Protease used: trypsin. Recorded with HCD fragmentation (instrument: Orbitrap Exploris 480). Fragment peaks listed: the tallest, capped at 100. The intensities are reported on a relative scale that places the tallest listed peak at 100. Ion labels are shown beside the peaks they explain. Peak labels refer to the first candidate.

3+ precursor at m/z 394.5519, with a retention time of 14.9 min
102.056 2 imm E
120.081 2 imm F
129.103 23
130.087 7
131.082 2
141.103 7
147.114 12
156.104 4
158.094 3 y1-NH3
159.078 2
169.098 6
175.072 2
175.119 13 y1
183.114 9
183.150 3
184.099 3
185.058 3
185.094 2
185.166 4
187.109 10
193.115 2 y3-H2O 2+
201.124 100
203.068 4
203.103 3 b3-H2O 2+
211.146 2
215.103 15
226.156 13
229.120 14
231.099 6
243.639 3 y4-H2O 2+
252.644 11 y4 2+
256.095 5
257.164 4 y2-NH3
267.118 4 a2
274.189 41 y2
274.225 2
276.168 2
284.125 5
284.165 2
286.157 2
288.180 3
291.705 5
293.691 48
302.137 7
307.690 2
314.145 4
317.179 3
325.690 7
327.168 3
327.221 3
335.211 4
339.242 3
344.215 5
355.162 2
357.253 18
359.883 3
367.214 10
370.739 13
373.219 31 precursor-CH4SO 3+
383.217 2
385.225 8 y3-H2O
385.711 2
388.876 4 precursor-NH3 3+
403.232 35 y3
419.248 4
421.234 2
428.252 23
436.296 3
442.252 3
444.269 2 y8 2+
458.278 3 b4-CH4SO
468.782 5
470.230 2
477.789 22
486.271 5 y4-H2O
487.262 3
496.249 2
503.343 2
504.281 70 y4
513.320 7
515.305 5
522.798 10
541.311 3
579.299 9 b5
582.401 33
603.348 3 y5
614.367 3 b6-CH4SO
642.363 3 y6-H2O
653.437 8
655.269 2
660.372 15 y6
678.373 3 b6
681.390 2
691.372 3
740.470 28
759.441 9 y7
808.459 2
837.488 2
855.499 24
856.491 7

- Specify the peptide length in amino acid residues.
  Number of residues: 10.

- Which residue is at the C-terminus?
  Arginine (R)

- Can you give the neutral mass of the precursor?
  1180.634 Da, the result of (m/z minus 1.00728) times 3.

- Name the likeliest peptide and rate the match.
  M[Oxidation]FKVGVTEVR
Match confidence: almost certain
Competing matches: nothing close
Likely co-fragmented peptide: DLVDSAPKPIK/3 at m/z 394.90, with 147.114: y1 | 229.120: b2 | 357.253: y3 | 582.401: y5 | 653.437: y6 | 740.470: y7 | 855.499: y8